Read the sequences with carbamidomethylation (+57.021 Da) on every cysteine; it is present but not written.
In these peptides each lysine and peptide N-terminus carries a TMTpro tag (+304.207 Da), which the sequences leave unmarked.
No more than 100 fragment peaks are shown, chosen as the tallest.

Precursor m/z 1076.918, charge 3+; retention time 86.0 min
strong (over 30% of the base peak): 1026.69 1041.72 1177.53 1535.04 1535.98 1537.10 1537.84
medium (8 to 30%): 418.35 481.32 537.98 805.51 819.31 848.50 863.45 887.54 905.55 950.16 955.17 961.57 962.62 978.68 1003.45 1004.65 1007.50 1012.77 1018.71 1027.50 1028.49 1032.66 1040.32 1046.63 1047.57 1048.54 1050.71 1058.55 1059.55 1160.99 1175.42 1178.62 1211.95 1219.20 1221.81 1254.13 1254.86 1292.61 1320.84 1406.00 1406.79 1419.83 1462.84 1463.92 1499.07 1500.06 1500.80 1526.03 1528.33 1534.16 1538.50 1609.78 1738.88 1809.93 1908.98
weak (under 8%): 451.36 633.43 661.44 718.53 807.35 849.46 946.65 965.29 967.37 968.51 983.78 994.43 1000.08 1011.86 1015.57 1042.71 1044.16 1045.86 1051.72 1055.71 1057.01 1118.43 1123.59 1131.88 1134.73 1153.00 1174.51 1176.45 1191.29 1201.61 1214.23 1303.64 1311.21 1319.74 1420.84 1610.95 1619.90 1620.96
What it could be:
1) LTNTNLLFVVAEKPLCSQCEAGR (prob. 99%)
PTMs: only the fixed ones; Chemical formula: C128[13C]14H236N34[15N]4O42S2; Theoretical neutral mass: 3227.7292 Da; Matched intensity: 40%; Bond coverage: 14 of 22; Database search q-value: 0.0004; Measured neutral mass: 3227.732 Da
Marked peaks: 418.35 -> b1, 481.32 -> b6^2+, 633.43 -> b3, 805.51 -> y11^2+, 807.35 -> y7, 848.50 -> b5, 849.46 -> b5 13C, 905.55 -> y13^2+, 955.17 -> y14^2+, 961.57 -> b6, 962.62 -> b6 13C, 967.37 -> y8, 1004.65 -> y15^2+, 1026.69 -> b13^2+, 1046.63 -> a7, 1131.88 -> b15^2+, 1134.73 -> y17^2+, 1177.53 -> y10, 1178.62 -> y10 13C, 1191.29 -> y18^2+, 1211.95 -> b16^2+, 1221.81 -> b8, 1319.74 -> b18^2+, 1320.84 -> b9, 1419.83 -> b10, 1420.84 -> b10 13C, 1463.92 -> b20^2+, 1609.78 -> y11, 1610.95 -> y11 13C, 1619.90 -> b12, 1620.96 -> b12 13C, 1738.88 -> y12, 1809.93 -> y13, 1908.98 -> y14

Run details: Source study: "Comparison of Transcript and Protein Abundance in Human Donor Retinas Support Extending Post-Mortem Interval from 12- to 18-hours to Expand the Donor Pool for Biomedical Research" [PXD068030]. Organism of origin: Homo sapiens. Protein cleavage by trypsin. The measurements used Orbitrap Eclipse as the mass spectrometer and CID for fragmentation. Fragment m/z values are accurate only to about 0.5.